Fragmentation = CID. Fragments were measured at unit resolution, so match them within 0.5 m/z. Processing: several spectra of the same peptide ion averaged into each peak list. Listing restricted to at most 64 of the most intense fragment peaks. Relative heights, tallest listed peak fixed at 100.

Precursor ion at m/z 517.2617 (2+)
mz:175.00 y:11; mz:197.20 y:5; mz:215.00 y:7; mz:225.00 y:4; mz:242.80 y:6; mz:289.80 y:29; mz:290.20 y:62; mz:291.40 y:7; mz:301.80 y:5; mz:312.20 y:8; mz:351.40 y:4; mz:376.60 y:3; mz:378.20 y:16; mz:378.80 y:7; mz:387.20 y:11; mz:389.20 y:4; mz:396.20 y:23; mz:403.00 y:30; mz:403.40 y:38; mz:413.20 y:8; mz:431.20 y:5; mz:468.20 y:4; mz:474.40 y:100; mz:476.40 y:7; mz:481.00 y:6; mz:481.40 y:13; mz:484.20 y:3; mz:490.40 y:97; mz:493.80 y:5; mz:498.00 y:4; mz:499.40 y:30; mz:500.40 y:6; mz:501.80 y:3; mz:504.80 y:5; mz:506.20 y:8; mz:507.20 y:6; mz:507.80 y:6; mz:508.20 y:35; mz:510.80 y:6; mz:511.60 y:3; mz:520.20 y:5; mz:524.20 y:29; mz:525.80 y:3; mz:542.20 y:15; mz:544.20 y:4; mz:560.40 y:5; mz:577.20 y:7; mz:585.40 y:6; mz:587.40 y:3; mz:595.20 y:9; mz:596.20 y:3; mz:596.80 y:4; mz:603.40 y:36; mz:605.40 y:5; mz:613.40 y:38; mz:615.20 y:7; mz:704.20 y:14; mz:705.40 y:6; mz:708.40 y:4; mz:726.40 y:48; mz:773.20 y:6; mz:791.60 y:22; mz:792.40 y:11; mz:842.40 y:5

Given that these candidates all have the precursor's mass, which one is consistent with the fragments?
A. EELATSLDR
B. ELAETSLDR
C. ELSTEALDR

C: ELSTEALDR. Matches (b and y ions) = 5 for A, 8 for B and 12 for C.

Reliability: 0.99
Peak labels: 175.00 = y(1), 290.20 = y(2), 312.20 = b(3)-18, 387.20 = y(7)-18^2+, 396.20 = y(7)^2+, 403.40 = y(3), 413.20 = b(4)-18, 431.20 = b(4), 474.40 = y(4), 508.20 = precursor-18^2+, 542.20 = b(5)-18, 560.40 = b(5), 585.40 = y(5)-18, 603.40 = y(5), 613.40 = b(6)-18, 704.20 = y(6), 726.40 = b(7)-18, 791.60 = y(7), 792.40 = y(7) isotope